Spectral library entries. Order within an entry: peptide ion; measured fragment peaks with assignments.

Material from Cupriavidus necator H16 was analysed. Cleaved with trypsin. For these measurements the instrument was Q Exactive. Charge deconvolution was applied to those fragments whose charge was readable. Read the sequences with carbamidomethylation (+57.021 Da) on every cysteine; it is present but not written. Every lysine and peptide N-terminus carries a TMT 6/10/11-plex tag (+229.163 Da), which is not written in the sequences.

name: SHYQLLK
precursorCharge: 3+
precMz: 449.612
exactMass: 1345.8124
M/Z | Relative intensity | Ion
101.072 | 16 | imm(Q)
102.056 | 1 | 
110.072 | 15 | imm(H)
111.056 | 1 | 
112.088 | 4 | 
115.088 | 2 | 
116.071 | 1 | 
119.050 | 3 | 
120.082 | 11 | 
136.077 | 100 | imm(Y)
141.103 | 1 | 
143.119 | 2 | 
147.045 | 2 | 
158.094 | 3 | 
167.094 | 1 | 
168.078 | 1 | 
173.151 | 5 | 
175.120 | 9 | 
177.104 | 1 | 
181.098 | 6 | 
183.089 | 1 | 
186.154 | 2 | 
196.146 | 2 | 
197.130 | 3 | 
199.182 | 1 | 
204.633 | 2 | 
213.638 | 26 | 
214.156 | 2 | 
221.161 | 1 | 
224.141 | 1 | 
227.636 | 10 | b(2)++
230.172 | 34 | tag ion
247.198 | 2 | 
248.182 | 1 | 
248.641 | 1 | 
273.214 | 1 | 
275.104 | 1 | 
289.209 | 4 | a(1)+
292.130 | 5 | internal-YQ
299.194 | 3 | 
301.211 | 1 | 
315.262 | 2 | 
317.204 | 19 | b(1)+
331.256 | 1 | 
343.256 | 4 | 
361.027 | 2 | 
363.024 | 2 | 
375.274 | 1 | 
376.278 | 46 | y(1)+
385.258 | 1 | 
386.261 | 1 | 
408.258 | 2 | 
412.876 | 1 | 
419.694 | 2 | 
424.255 | 2 | 
426.268 | 17 | a(2)+
436.253 | 7 | b(2)-H2O+
453.256 | 1 | 
454.263 | 63 | b(2)+
456.341 | 5 | 
473.332 | 3 | 
489.362 | 42 | y(2)+
490.246 | 4 | 
545.294 | 2 | 
555.407 | 1 | 
589.332 | 15 | a(3)+
602.446 | 22 | y(3)+
612.428 | 1 | 
617.327 | 25 | b(3)+
634.355 | 19 | 
712.494 | 3 | y(4)-H2O+
713.478 | 11 | y(4)-NH3+
717.390 | 11 | a(4)+
730.504 | 4 | y(4)+
745.387 | 30 | b(4)+
773.372 | 3 | 
813.450 | 4 | 
820.482 | 1 | 
856.562 | 2 | 
904.602 | 1 | 
1001.655 | 3 | 
1002.553 | 1 | 
1189.684 | 8 | 
1344.889 | 1 | 
1345.807 | 21 | 
//
Reliability: secure

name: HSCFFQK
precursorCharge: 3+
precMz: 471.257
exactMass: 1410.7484
M/Z | Relative intensity | Ion
101.072 | 5 | imm(Q)
102.056 | 2 | 
103.055 | 3 | 
104.054 | 2 | 
105.067 | 2 | 
110.072 | 13 | imm(H)
112.088 | 2 | 
113.072 | 2 | 
115.087 | 2 | 
120.082 | 100 | imm(F)
133.044 | 12 | imm(C(cam))
136.076 | 9 | 
143.119 | 3 | 
157.134 | 2 | 
158.093 | 4 | 
165.103 | 2 | 
167.094 | 3 | 
168.078 | 3 | 
170.122 | 5 | 
173.129 | 2 | 
173.151 | 7 | 
175.120 | 12 | 
183.089 | 2 | 
183.150 | 3 | 
184.119 | 6 | b(1)++
185.166 | 11 | 
186.154 | 3 | 
199.109 | 2 | 
213.161 | 3 | 
213.638 | 2 | 
218.630 | 3 | b(2)-H2O++
227.143 | 4 | 
227.635 | 3 | b(2)++
230.171 | 57 | tag ion
234.125 | 2 | 
235.120 | 2 | 
236.149 | 7 | 
244.157 | 2 | y(2)-NH3++
255.146 | 2 | 
267.150 | 2 | 
270.181 | 3 | 
280.113 | 2 | 
313.245 | 2 | 
321.684 | 2 | 
322.188 | 4 | 
326.172 | 2 | 
329.240 | 3 | 
330.272 | 3 | 
339.236 | 4 | a(1)+
343.256 | 2 | 
367.231 | 18 | b(1)+
376.277 | 45 | y(1)+
386.262 | 7 | 
414.293 | 2 | 
416.235 | 2 | 
433.298 | 5 | 
436.252 | 4 | b(2)-H2O+
440.264 | 4 | 
446.247 | 5 | 
447.315 | 4 | 
463.310 | 3 | 
475.345 | 5 | 
487.309 | 16 | y(2)-NH3+
504.337 | 23 | y(2)+
505.274 | 10 | 
518.352 | 5 | 
523.284 | 15 | 
528.372 | 7 | 
529.319 | 4 | 
560.332 | 3 | 
568.289 | 12 | 
576.393 | 4 | 
586.299 | 36 | a(3)+
596.284 | 12 | b(3)-H2O+
600.357 | 4 | 
614.293 | 29 | b(3)+
616.367 | 3 | 
621.346 | 3 | 
630.363 | 3 | 
634.378 | 3 | y(3)-NH3+
651.403 | 11 | y(3)+
670.352 | 2 | 
673.446 | 9 | 
733.363 | 8 | 
733.369 | 6 | a(4)+
761.360 | 7 | b(4)+
787.401 | 2 | 
798.471 | 2 | y(4)+
907.517 | 10 | 
910.500 | 2 | 
940.610 | 8 | 
978.557 | 3 | 
1030.704 | 6 | 
1053.608 | 2 | 
1169.727 | 3 | 
1200.809 | 8 | 
1254.656 | 3 | 
1278.753 | 3 | 
1432.874 | 5 | 
1620.935 | 3 | 
//
Reliability: secure

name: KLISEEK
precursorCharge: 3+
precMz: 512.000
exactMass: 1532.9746
M/Z | Relative intensity | Ion
101.072 | 6 | 
102.056 | 4 | imm(E)
104.054 | 2 | 
110.072 | 16 | 
112.088 | 8 | 
113.072 | 2 | 
115.088 | 3 | 
116.072 | 2 | 
120.082 | 20 | 
133.044 | 3 | 
133.062 | 2 | 
136.077 | 15 | 
141.103 | 2 | 
143.119 | 5 | 
147.114 | 2 | 
148.077 | 6 | 
155.127 | 3 | 
156.124 | 2 | 
158.093 | 6 | 
159.078 | 2 | 
159.093 | 7 | 
159.114 | 3 | 
165.078 | 4 | 
167.094 | 4 | 
168.078 | 7 | 
173.151 | 6 | 
175.120 | 19 | 
183.089 | 5 | 
183.114 | 2 | 
183.150 | 2 | 
186.154 | 4 | 
193.098 | 13 | 
197.130 | 2 | 
202.084 | 2 | 
212.630 | 2 | 
213.089 | 3 | 
230.172 | 57 | tag ion
233.166 | 4 | 
246.128 | 2 | 
247.198 | 2 | 
261.161 | 3 | 
272.173 | 3 | 
273.214 | 2 | 
274.189 | 2 | 
288.205 | 4 | 
301.210 | 2 | 
303.179 | 3 | 
313.246 | 3 | 
330.272 | 3 | 
330.746 | 2 | 
332.192 | 2 | 
343.256 | 3 | 
369.227 | 2 | 
376.278 | 23 | y(1)+
386.262 | 5 | 
402.249 | 2 | 
414.290 | 2 | 
432.316 | 2 | 
433.298 | 6 | 
447.317 | 3 | 
447.803 | 4 | 
466.279 | 5 | 
473.332 | 6 | 
489.363 | 2 | 
505.324 | 5 | y(2)+
545.288 | 6 | 
559.343 | 2 | 
559.437 | 9 | a(1)+
587.431 | 7 | b(1)+
617.421 | 3 | 
618.324 | 3 | 
629.341 | 2 | 
634.365 | 3 | y(3)+
664.369 | 2 | 
672.521 | 11 | a(2)+
688.480 | 8 | 
700.515 | 13 | b(2)+
721.395 | 11 | y(4)+
731.404 | 3 | 
785.605 | 6 | a(3)+
813.601 | 7 | b(3)+
834.476 | 3 | y(5)+
894.601 | 2 | 
900.633 | 3 | b(4)+
922.593 | 8 | 
947.562 | 4 | y(6)+
1001.682 | 3 | a(5)+
1029.670 | 5 | b(5)+
1129.716 | 2 | 
1151.696 | 3 | 
1158.719 | 4 | b(6)+
1176.727 | 4 | 
1219.729 | 2 | 
1223.759 | 4 | 
1224.747 | 5 | 
1304.821 | 5 | 
1360.858 | 8 | 
1378.869 | 68 | 
1531.852 | 3 | 
1533.991 | 100 | parent+
//
Reliability: secure

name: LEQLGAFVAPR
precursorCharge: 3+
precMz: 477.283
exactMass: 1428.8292
M/Z | Relative intensity | Ion
101.072 | 12 | imm(Q)
102.056 | 23 | imm(E)
103.055 | 4 | 
104.054 | 9 | 
110.072 | 9 | 
112.088 | 5 | imm(R-NH3)
115.088 | 6 | 
120.082 | 100 | imm(F)
132.082 | 3 | 
132.103 | 17 | 
133.087 | 6 | 
136.076 | 10 | 
140.083 | 4 | 
141.103 | 4 | internal-AP-CO
143.119 | 29 | internal-LG-CO
155.082 | 6 | 
157.127 | 4 | 
157.134 | 5 | 
158.093 | 6 | y(1)-NH3+
159.077 | 5 | 
159.092 | 8 | 
167.094 | 6 | 
169.098 | 3 | internal-AP
171.114 | 30 | internal-LG
173.151 | 9 | 
175.120 | 29 | y(1)+
176.075 | 6 | 
185.130 | 3 | 
186.154 | 7 | 
191.119 | 7 | 
197.129 | 5 | 
212.104 | 6 | 
212.141 | 4 | 
219.150 | 11 | internal-FV-CO
225.161 | 3 | 
230.172 | 87 | tag ion
245.187 | 4 | 
247.145 | 5 | internal-FV
255.147 | 30 | y(2)-NH3+
269.126 | 14 | 
272.173 | 14 | y(2)+
276.136 | 7 | internal-GAF
300.683 | 5 | 
301.245 | 8 | 
315.261 | 9 | a(1)+
326.185 | 10 | y(3)-NH3+
329.240 | 15 | 
340.200 | 16 | 
343.211 | 34 | y(3)+
343.256 | 26 | b(1)+
359.214 | 8 | 
368.195 | 18 | 
376.278 | 72 | 
386.262 | 29 | 
411.237 | 14 | 
412.275 | 3 | 
421.229 | 9 | 
439.231 | 19 | 
442.279 | 42 | y(4)+
444.303 | 9 | a(2)+
447.699 | 7 | 
463.307 | 9 | 
472.299 | 53 | b(2)+
475.346 | 17 | 
487.311 | 9 | 
489.325 | 18 | 
515.304 | 19 | 
524.320 | 9 | 
546.383 | 5 | 
552.315 | 4 | 
560.364 | 8 | 
572.363 | 13 | a(3)+
576.392 | 5 | 
582.346 | 3 | b(3)-H2O+
585.382 | 7 | 
589.347 | 32 | y(5)+
600.357 | 67 | b(3)+
616.351 | 4 | 
629.422 | 4 | 
644.347 | 14 | 
654.404 | 5 | 
660.384 | 18 | y(6)+
672.413 | 7 | 
673.445 | 4 | 
713.441 | 10 | b(4)+
717.406 | 32 | y(7)+
770.463 | 30 | b(5)+
813.501 | 3 | a(6)+
839.490 | 7 | 
841.501 | 13 | b(6)+
1123.724 | 3 | 
1180.626 | 14 | 
1180.744 | 12 | 
1261.804 | 4 | 
1279.816 | 24 | 
1289.798 | 4 | 
1357.859 | 6 | 
1503.929 | 8 | 
1521.950 | 4 | 
1598.998 | 7 | 
//
Reliability: secure

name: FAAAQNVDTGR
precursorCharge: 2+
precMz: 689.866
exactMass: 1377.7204
M/Z | Relative intensity | Ion
101.072 | 4 | imm(Q)
102.056 | 3 | 
110.072 | 5 | 
112.088 | 9 | imm(R-NH3)
113.072 | 3 | 
115.088 | 5 | 
116.072 | 2 | 
120.082 | 5 | imm(F)
136.077 | 5 | 
141.103 | 2 | 
143.119 | 4 | 
147.114 | 2 | 
155.082 | 2 | 
157.109 | 2 | y(1)-H2O+
158.093 | 10 | y(1)-NH3+
159.078 | 2 | 
159.093 | 2 | 
159.114 | 2 | 
165.078 | 2 | 
167.094 | 2 | 
169.098 | 2 | 
172.109 | 2 | 
173.094 | 2 | 
173.151 | 7 | 
175.120 | 30 | y(1)+
183.089 | 3 | 
185.093 | 2 | 
186.125 | 2 | 
186.154 | 8 | 
193.099 | 2 | 
198.089 | 2 | 
199.109 | 2 | 
200.104 | 3 | 
212.104 | 3 | 
213.088 | 3 | 
214.120 | 3 | internal-AAA
215.116 | 5 | y(2)-NH3+
216.135 | 2 | 
222.100 | 2 | 
226.083 | 2 | 
229.169 | 2 | 
230.172 | 67 | tag ion
232.142 | 5 | y(2)+
240.111 | 8 | 
243.110 | 3 | 
244.131 | 2 | 
247.197 | 2 | 
273.214 | 3 | 
289.164 | 2 | 
295.680 | 3 | 
301.209 | 3 | 
301.246 | 2 | 
316.164 | 2 | y(3)-NH3+
329.240 | 4 | 
333.190 | 56 | y(3)+
339.180 | 5 | 
343.256 | 2 | 
349.246 | 11 | a(1)+
364.193 | 2 | 
367.174 | 3 | 
376.278 | 13 | 
377.241 | 17 | b(1)+
387.190 | 2 | 
413.179 | 2 | 
420.283 | 4 | a(2)+
431.193 | 2 | y(4)-NH3+
434.262 | 2 | 
448.217 | 3 | y(4)+
448.278 | 14 | b(2)+
459.278 | 2 | 
463.259 | 2 | 
473.331 | 2 | 
475.346 | 3 | 
482.286 | 3 | 
491.319 | 2 | a(3)+
519.315 | 16 | b(3)+
530.314 | 2 | 
547.284 | 2 | y(5)+
590.354 | 12 | b(4)+
659.359 | 3 | 
680.343 | 3 | 
680.857 | 3 | 
718.411 | 11 | b(5)+
789.385 | 2 | y(7)+
800.437 | 2 | 
832.452 | 11 | b(6)+
860.424 | 5 | y(8)+
891.488 | 2 | 
912.479 | 5 | 
931.451 | 6 | 
959.457 | 2 | 
1002.501 | 14 | y(10)+
1011.547 | 4 | 
1046.550 | 13 | b(8)+
1046.700 | 3 | 
1110.609 | 3 | 
1149.568 | 9 | 
1206.589 | 5 | 
1223.610 | 62 | 
1378.731 | 100 | parent+
//
Reliability: secure